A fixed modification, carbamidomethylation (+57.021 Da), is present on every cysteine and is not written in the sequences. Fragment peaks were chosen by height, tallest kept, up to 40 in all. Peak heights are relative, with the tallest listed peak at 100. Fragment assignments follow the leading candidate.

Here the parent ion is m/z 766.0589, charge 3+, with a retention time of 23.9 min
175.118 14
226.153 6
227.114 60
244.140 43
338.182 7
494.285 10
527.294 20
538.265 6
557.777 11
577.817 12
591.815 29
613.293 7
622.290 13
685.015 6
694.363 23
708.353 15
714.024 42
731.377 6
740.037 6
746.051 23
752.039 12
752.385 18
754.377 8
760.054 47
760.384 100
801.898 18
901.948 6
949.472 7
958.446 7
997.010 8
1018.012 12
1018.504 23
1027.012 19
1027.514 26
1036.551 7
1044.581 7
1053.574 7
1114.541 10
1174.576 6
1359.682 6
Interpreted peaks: y(1) +R 175.118; y(2) +Y 338.182; y(3) +R 494.285; y(5) +AE 694.363; y(9) 1114.541; y(9)^2 557.777; y(10)^2 +E 622.290; y(17)^2 1027.012; y(17)^3 685.015; b(2) +SR 244.140; b(9) 1053.574; b(9)^2 527.294; b(10)^2 +E 591.815; b(14)^2 801.898; b(16)^2 +AE 901.948; y(10)-H2O^2 613.293; y(17)-H2O^2 1018.012; y(17)-NH3^2 1018.504; b(2)-NH3 227.114; b(9)-NH3 1036.551; precursor-H2O^3 760.054; precursor-NH3^3 760.384; y(17)^2 13C 1027.514
Suggested sequence: SRPIINTRDEPHADAERYR 90%
Molecular formula: C96H154N34O32
Calculated mass: 2295.1468 Da
Explained intensity: 73%
Bond coverage: 7 of 18
Protein: Pup--protein ligase (pafA, A0ABY6I4L8)
Species: Streptomyces peucetius
Order taken from the database: S1-R2, P3-D9, P11-D14, A15-E16

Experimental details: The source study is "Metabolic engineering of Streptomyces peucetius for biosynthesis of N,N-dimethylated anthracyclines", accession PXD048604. Organism: Streptomyces peucetius subsp. caesius. Enzymatic digestion was performed using trypsin. For these measurements the instrument was Q Exactive HF and fragmentation was done by HCD.